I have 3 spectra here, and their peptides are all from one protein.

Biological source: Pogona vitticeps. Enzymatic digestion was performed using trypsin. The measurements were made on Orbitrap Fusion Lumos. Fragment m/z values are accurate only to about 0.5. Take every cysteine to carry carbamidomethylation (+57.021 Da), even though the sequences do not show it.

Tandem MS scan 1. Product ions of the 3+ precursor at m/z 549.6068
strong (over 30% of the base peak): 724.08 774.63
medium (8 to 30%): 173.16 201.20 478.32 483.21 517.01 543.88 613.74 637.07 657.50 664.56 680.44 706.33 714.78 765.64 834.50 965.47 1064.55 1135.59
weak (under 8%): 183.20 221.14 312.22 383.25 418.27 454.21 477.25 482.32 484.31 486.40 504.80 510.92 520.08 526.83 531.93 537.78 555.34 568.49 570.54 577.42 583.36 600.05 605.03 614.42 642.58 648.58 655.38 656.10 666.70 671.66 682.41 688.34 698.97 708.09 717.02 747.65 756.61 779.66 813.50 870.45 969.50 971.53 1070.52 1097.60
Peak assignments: y2 +SD (221.14) | y4 +KE (478.32) | y5 +V (577.42) | y6 +E (706.33) | y7 +K (834.50) | y8 +M (965.47) | y9 +V (1064.55) | y10 +A (1135.59) | y10++ (568.49) | y11++ +H (637.07) | y12++ +S (680.44) | y13++ +S (724.08) | y14++ +T (774.63) | y14+++ (517.01) | b2 +VT (201.20) | b6 (583.36) | b7 +V (682.41) | b8 +M (813.50) | b10 +KE (1070.52) | y6-H2O (688.34) | y14-H2O++ (765.64) | b2-H2O (183.20) | a2 (173.16) | a6 (555.34) | y8++ or y13+++ (483.21) | prec-H2O+++ (543.88)
Best candidate: VTSSHAVMKEVKESD
Posterior probability: 99%
Other possibilities: none in contention

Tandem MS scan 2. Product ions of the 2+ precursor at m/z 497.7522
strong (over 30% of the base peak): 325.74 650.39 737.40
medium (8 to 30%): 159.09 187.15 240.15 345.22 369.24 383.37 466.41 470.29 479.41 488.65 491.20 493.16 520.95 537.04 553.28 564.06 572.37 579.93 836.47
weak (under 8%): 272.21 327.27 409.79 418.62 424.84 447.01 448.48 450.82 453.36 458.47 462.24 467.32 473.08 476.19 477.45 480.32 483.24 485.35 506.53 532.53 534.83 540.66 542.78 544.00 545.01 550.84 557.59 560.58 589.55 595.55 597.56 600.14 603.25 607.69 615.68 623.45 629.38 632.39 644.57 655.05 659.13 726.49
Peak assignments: y4 (466.41) | y5 +S (553.28) | y6 +P (650.39) | y6++ (325.74) | y7 +S (737.40) | y7++ (369.24) | y8 +V (836.47) | b2 +AS (159.09) | b4 +VS (345.22) | y6-H2O (632.39) | b3-H2O (240.15) | b4-H2O (327.27) | prec-H2O++ (488.65)
Best candidate: ASVSPSSGFR
Posterior probability: 99%
Other possibilities: none in contention

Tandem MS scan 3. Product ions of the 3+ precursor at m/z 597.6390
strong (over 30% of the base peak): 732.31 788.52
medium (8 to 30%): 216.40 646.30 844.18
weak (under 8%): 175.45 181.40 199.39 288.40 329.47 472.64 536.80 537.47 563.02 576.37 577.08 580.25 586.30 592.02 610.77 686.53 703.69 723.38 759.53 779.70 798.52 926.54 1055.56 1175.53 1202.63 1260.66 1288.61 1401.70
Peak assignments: y2 +LR (288.40) | y7++ (472.64) | y9++ +FE (610.77) | y10++ +A (646.30) | y11++ +D (703.69) | y12++ +G (732.31) | y13++ +L (788.52) | b2 +SQ (216.40) | b3 +L (329.47) | y13-H2O++ (779.70)
Best candidate: SQLGDAFEQELRELR
Posterior probability: 99%
Other possibilities: none in contention

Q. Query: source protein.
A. Neurofilament medium polypeptide (NEFM, A0A6J0SBA8).

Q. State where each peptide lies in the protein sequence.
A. ASVSPSSGFR (26-35), SQLGDAFEQELRELR (139-153), VTSSHAVMKEVKESD (924-938).

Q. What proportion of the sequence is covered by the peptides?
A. A total of 40 of 938 residues (4%).